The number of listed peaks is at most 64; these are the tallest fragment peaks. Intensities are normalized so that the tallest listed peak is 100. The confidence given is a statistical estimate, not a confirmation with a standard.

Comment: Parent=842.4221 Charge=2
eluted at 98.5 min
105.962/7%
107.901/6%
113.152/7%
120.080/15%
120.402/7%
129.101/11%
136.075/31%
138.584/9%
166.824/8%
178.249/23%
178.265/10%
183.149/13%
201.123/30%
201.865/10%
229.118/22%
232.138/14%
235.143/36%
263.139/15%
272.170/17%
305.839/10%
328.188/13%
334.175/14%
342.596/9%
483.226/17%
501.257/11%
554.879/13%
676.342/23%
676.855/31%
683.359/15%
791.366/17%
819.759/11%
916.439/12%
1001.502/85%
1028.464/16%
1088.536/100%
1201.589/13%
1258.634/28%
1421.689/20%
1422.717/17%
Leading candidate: YVYGISPLDFEQPR (confident, 99%)
Monoisotopic mass: 1682.8304 Da | Precursor mass error: -0.5 ppm | Share of listed intensity explained: 63% | Backbone bonds with an ion: 8 of 13 | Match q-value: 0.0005 | Specificity: one end was not made by the enzyme | Order not shown by the fragments: Y1-V2, P7-L8, F10-Q12, P13-R14
Ion assignments:
imm(F): 120.08
imm(Y): 136.08
internal IS: 201.12
internal LD: 229.12
a(2): 235.14
b(2): 263.14
y(2): 272.17
internal YGI: 334.18
b(4): 483.23
y(8) 2+: 501.26
y(5): 676.34
y(6): 791.37
y(8): 1001.50
y(9): 1088.54
y(11): 1258.63
y(12): 1421.69

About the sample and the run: Sample details: organism: Saccharomyces cerevisiae. Enzyme used for proteolysis: trypsin. Tandem mass spectra were obtained by HCD.